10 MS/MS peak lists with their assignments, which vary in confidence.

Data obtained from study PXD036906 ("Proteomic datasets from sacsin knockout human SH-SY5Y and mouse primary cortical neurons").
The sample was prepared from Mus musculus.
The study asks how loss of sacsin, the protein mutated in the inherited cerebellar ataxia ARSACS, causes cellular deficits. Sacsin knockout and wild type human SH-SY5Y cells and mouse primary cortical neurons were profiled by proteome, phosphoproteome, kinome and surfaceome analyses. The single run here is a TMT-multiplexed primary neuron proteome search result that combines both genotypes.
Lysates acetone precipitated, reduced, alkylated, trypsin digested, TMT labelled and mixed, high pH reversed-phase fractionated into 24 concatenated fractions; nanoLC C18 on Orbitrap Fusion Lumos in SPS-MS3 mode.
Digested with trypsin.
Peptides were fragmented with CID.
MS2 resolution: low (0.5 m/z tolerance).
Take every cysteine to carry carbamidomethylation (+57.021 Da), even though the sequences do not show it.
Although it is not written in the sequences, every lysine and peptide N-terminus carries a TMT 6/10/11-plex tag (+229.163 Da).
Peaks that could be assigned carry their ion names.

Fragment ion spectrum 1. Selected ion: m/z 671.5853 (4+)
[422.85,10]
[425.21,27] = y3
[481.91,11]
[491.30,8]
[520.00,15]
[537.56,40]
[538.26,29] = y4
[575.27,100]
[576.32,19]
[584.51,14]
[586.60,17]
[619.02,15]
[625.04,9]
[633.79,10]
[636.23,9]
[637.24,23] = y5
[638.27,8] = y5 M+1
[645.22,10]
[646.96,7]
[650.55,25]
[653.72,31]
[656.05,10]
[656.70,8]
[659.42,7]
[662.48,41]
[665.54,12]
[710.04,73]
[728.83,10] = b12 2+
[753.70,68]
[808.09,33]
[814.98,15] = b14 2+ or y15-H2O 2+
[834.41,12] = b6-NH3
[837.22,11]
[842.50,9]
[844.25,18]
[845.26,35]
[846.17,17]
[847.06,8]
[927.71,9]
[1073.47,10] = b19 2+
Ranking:
* ERPAPAVSSTCATAEDSSVLYSR: 60%
Measured neutral mass: 2682.312 Da

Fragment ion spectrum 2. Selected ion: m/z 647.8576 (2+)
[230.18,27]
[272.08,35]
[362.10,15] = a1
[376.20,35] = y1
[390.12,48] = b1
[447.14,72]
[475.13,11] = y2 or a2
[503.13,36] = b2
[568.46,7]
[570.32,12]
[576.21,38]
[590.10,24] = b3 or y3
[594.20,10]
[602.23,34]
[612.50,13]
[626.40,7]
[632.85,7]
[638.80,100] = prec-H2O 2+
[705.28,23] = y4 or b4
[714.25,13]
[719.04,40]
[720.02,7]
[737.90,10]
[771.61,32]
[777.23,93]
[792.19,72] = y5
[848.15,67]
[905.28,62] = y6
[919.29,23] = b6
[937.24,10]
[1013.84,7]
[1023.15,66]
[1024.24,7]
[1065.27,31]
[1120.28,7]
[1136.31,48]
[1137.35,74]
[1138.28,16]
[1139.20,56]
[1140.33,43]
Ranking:
* CLSDDVK: 85%
Measured neutral mass: 1293.701 Da

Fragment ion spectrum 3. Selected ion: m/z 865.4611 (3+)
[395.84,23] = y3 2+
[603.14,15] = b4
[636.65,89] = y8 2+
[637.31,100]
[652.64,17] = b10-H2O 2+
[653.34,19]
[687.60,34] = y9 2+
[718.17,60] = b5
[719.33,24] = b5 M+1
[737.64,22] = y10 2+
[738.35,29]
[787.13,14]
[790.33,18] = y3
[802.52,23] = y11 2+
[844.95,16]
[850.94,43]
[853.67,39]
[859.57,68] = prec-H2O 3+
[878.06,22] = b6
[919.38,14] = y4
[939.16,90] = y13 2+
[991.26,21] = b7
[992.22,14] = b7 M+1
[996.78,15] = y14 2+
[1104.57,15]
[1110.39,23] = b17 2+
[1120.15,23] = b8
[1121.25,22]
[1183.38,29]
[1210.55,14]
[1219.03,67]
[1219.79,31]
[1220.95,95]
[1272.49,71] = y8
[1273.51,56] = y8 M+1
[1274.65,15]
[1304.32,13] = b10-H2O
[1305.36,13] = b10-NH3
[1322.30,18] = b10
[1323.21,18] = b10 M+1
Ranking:
* SASQDCIETTPGAQEGKK: 99%
Measured neutral mass: 2593.361 Da

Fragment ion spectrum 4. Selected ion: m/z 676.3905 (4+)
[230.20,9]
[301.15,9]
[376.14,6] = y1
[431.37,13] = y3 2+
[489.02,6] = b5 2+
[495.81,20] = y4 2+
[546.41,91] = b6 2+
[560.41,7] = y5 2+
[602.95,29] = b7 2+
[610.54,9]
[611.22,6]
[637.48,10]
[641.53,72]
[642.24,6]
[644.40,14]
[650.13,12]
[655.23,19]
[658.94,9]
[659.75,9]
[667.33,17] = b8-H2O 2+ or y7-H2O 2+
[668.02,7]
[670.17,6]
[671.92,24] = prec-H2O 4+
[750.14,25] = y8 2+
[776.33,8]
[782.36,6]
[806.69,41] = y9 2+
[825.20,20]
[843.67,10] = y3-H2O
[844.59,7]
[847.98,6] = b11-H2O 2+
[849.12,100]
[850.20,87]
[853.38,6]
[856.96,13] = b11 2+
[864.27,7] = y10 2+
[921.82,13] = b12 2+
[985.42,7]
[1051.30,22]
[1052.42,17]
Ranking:
* KFGGQDIFMTEEQKK: 99%
Measured neutral mass: 2701.533 Da

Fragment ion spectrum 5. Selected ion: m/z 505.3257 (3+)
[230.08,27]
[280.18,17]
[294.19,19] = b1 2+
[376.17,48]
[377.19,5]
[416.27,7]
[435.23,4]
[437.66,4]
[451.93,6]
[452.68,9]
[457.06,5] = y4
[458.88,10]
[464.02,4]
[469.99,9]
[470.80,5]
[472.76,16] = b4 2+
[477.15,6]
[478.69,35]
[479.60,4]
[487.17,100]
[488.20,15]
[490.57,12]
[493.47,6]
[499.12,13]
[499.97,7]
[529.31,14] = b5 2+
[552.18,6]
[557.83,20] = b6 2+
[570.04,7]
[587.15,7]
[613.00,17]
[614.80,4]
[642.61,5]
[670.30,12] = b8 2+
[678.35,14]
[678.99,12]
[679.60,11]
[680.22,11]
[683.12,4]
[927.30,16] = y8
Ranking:
* KPFLLGPQR: 99%
Measured neutral mass: 1512.955 Da

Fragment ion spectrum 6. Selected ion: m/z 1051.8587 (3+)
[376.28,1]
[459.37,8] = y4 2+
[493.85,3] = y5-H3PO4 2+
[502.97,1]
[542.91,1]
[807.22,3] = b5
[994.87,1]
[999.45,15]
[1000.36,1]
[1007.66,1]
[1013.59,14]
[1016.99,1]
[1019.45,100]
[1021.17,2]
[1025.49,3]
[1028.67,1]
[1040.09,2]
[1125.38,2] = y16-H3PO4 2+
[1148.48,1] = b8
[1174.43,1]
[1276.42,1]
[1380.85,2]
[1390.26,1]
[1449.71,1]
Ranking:
* EFGEDLVEQNSSYVQDS[Phospho]PSKK: 85%
Measured neutral mass: 3152.554 Da

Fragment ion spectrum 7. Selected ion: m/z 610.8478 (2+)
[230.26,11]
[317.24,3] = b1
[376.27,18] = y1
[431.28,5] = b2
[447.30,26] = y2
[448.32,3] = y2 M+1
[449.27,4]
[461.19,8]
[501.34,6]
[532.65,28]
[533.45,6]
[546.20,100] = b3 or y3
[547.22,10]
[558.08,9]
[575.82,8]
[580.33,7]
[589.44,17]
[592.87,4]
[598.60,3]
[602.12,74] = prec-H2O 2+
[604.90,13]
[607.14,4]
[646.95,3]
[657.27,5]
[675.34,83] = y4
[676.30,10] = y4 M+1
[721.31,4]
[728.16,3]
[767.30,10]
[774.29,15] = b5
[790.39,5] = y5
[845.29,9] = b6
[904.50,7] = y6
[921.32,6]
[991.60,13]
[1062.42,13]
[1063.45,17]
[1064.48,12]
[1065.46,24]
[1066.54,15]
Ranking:
* SNDEVAK: 99%
Measured neutral mass: 1219.681 Da

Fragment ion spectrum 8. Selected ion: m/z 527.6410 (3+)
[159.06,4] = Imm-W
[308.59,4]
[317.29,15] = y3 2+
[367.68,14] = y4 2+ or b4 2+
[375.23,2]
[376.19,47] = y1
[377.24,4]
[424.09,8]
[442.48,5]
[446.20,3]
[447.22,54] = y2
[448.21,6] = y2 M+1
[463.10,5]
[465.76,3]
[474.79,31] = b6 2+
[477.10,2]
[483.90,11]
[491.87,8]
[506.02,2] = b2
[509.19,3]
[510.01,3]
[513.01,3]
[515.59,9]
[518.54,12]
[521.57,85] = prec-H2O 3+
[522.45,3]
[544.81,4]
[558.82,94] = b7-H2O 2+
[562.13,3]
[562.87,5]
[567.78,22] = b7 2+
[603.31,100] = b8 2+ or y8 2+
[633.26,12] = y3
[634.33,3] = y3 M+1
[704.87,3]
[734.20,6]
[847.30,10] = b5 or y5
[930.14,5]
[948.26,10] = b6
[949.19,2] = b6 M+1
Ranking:
* FEEVLTWAK: 99%
Measured neutral mass: 1579.901 Da

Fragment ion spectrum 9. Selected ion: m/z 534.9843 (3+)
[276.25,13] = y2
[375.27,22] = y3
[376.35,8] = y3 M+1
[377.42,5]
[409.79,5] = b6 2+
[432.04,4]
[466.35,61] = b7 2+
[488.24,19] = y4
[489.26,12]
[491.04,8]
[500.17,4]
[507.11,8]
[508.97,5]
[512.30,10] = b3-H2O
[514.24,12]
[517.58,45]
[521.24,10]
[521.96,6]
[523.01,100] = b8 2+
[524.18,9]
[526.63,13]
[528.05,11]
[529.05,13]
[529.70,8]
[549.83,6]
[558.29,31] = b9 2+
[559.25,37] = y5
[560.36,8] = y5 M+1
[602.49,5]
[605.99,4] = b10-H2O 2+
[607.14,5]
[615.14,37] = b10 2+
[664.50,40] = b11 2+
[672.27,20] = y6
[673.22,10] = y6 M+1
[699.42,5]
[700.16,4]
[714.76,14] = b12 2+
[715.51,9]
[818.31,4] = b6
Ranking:
* TQASSNLLALVTR: 99%
Measured neutral mass: 1601.931 Da

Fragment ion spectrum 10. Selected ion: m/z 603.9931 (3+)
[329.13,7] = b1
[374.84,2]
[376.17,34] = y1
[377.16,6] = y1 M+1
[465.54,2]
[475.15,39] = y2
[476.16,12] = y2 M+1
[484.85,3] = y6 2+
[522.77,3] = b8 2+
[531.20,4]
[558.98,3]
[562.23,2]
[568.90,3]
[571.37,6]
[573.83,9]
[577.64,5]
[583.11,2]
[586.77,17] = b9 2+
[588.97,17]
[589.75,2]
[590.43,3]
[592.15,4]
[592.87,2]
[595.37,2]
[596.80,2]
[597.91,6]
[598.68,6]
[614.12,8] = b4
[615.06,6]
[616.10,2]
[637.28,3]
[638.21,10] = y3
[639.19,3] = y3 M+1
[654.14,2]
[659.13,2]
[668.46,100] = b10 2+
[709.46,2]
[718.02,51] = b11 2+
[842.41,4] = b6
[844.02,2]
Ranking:
* VPGMPMSDQYVK: 99%
Measured neutral mass: 1808.957 Da